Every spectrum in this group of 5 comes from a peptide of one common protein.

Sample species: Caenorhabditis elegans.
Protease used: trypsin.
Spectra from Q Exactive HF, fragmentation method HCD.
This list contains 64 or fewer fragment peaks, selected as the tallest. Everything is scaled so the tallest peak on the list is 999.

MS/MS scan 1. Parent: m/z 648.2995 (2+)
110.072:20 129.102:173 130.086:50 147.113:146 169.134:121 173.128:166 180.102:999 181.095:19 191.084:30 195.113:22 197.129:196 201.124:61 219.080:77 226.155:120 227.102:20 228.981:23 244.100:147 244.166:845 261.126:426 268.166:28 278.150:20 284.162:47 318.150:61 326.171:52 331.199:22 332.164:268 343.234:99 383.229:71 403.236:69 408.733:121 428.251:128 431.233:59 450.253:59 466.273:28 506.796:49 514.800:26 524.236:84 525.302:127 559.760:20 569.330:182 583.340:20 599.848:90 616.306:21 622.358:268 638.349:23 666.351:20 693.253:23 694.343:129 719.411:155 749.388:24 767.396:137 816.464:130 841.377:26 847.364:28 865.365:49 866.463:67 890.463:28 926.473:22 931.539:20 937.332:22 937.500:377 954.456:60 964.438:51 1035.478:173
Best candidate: LM(ox)AVES(ph)PEVPK, probability 0.99
Ion assignments: 244.166 = y2, 261.126 = b2, 937.500 = y9-H3PO4, 332.164 = b3, 197.129 = b2-CH4SO, 569.330 = y5, 129.102 = y1-H2O, 1035.478 = y9, 147.113 = y1, 767.396 = y7-H3PO4, 226.155 = y2-H2O, 343.234 = y3, 219.080 = int(M(ox)A), 403.236 = a4, 866.463 = y8-H3PO4, 318.150 = int(M(ox)AV), 954.456 = b9-H3PO4, 431.233 = b4, 326.171 = int(PEV), 964.438 = y8, 130.086 = y1-NH3, 865.365 = y7, 191.084 = int(M(ox)A-CO), 268.166 = b3-CH4SO, 847.364 = y7-H2O, 638.349 = y6-H3PO4, 616.306 = precursor-CH4SO++, 227.102 = int(PE)

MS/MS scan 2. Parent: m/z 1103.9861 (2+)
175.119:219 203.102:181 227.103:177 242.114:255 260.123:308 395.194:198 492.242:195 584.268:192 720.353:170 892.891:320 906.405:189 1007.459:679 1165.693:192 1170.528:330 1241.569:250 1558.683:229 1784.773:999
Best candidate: TTGYPETSEAYTGELDTTDR, probability 0.99
Ion assignments: 1784.773 = y16, 1007.459 = y9, 1170.528 = y10, 892.891 = y16++, 260.123 = b3, 242.114 = b3-H2O, 1241.569 = y11, 1558.683 = y14, 175.119 = y1, 492.242 = y4, 906.405 = y8, 203.102 = b2, 227.103 = int(PE), 720.353 = y6

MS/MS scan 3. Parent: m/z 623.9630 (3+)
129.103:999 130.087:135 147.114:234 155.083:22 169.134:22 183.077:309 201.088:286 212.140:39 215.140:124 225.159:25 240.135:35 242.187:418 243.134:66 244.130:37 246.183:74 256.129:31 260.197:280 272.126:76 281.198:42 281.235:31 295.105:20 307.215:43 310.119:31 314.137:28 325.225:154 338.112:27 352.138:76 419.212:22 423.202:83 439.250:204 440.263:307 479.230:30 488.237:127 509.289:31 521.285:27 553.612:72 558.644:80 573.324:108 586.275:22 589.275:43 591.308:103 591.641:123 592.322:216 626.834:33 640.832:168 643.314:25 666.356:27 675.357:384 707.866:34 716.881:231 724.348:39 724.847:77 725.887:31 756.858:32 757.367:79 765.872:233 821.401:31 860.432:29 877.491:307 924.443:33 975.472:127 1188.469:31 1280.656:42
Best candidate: IKT(ph)PS(ph)PERVEPSEIK, probability 0.99
Ion assignments: 129.103 = y1-H2O, 242.187 = b2, 675.357 = y12-H3PO4++, 260.197 = y2, 147.114 = y1, 765.872 = y13-H3PO4++, 592.322 = y10++, 325.225 = b3-H3PO4, 130.087 = y1-NH3, 591.641 = precursor-H3PO4+++ iso1, 573.324 = y5, 591.308 = precursor-H3PO4+++, 423.202 = b3, 589.275 = b5-H3PO4, 724.348 = y12++, 626.834 = y11-H3PO4++, 756.858 = b13-H3PO4++, 314.137 = int(EPS), 225.159 = b2-NH3, 586.275 = y14+++

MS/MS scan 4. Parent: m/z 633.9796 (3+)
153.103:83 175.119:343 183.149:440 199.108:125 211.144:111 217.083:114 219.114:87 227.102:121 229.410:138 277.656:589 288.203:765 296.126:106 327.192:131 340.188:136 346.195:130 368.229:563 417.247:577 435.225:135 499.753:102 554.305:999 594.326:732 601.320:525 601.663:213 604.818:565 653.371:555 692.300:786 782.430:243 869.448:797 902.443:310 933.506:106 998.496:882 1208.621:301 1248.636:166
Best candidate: KGLS(ph)PEPIESEVHEIR, probability 0.99
Ion assignments: 554.305 = y4, 998.496 = y8, 869.448 = y7, 692.300 = b6, 288.203 = y2, 594.326 = b6-H3PO4, 277.656 = y4++, 417.247 = y3, 604.818 = y10++, 368.229 = b4-H3PO4, 653.371 = y5, 601.320 = precursor-H3PO4+++, 183.149 = int(PI-CO), 175.119 = y1, 902.443 = b8, 1208.621 = y10, 782.430 = y6, 1248.636 = b12-H3PO4, 340.188 = int(EPI), 435.225 = y7++, 327.192 = y5++, 346.195 = b7-H3PO4++, 199.108 = int(PE-CO), 227.102 = int(PE), 217.083 = int(ES), 211.144 = int(PI), 933.506 = b9-H3PO4, 499.753 = y8++

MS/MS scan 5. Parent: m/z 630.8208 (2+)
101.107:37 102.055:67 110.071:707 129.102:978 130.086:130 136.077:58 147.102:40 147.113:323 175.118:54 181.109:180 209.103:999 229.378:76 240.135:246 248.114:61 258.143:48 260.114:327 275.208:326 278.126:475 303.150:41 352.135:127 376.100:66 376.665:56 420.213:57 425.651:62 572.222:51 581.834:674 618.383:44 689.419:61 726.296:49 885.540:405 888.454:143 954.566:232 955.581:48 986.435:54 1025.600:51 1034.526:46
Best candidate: HAS(ph)PVATLEKK, probability 0.99
Ion assignments: 209.103 = b2, 129.102 = y1-H2O, 110.071 = imm. H, 581.834 = precursor-H3PO4++, 278.126 = b3-H3PO4, 885.540 = y8, 275.208 = y2, 147.113 = y1, 240.135 = int(EK-H2O), 954.566 = y9-H3PO4, 181.109 = a2, 888.454 = b9-H3PO4, 130.086 = y1-NH3, 102.055 = imm. E, 376.100 = b3, 689.419 = y6, 986.435 = b9, 1025.600 = y10-H3PO4, 572.222 = b5, 726.296 = b7-H2O, 258.143 = int(EK), 1034.526 = y9-H2O, 618.383 = y5, 101.107 = imm. K

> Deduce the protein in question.
Moesin/ezrin/radixin homolog 1 (frm-1, G5EEG8).